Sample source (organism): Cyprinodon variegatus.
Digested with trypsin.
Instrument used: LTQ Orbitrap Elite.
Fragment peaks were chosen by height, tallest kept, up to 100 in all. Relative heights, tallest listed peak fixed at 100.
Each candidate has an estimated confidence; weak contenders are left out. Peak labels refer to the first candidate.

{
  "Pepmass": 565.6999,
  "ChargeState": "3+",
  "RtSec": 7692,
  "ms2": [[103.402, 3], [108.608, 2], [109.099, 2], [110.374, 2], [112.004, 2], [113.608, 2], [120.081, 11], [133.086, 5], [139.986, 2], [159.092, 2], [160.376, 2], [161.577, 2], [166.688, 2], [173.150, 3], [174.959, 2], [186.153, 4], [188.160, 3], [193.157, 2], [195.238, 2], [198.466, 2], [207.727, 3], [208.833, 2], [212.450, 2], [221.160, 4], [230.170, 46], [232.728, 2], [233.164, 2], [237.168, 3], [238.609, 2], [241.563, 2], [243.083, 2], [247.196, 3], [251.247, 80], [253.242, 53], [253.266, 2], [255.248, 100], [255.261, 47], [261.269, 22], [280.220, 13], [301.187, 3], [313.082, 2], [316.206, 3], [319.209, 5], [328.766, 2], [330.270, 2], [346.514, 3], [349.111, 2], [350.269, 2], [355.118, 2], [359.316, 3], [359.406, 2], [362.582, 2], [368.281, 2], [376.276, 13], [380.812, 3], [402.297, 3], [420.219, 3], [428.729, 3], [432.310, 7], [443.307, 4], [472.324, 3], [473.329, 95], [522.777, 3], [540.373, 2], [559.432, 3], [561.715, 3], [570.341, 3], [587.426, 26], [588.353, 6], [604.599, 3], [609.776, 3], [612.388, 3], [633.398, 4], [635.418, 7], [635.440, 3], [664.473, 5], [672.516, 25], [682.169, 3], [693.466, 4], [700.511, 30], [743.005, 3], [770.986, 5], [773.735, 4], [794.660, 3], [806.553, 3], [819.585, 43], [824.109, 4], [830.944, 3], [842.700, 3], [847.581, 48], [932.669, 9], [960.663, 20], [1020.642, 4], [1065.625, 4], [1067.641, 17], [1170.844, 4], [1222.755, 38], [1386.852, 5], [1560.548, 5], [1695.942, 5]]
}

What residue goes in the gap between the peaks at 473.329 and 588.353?
The spacing comes out at 115.024. That corresponds to aspartate (D), residue mass 115.027.

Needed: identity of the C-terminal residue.
Lysine, i.e. K.

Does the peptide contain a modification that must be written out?
Yes. Modification(s): a TMT 6/10/11-plex tag on the N-terminus, a TMT 6/10/11-plex tag on K1 and a TMT 6/10/11-plex tag on K8.

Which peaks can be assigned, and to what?
376.28 → y1 +K(tmt)
473.33 → y2 +P
237.17 → y2^2
588.35 → y3 +D
587.43 → b1 +(tmt)-K(tmt)
700.51 → b2 +L
847.58 → b3 +F
960.66 → b4 +L
1222.76 → b6 +FD
570.34 → y3-H2O
472.32 → b4-NH3^2
559.43 → a1
672.52 → a2
819.59 → a3
932.67 → a4
120.08 → imm. F
230.17 → cleaved tag

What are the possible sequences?
(tmt)-K(tmt)LFLFDPK(tmt) 99%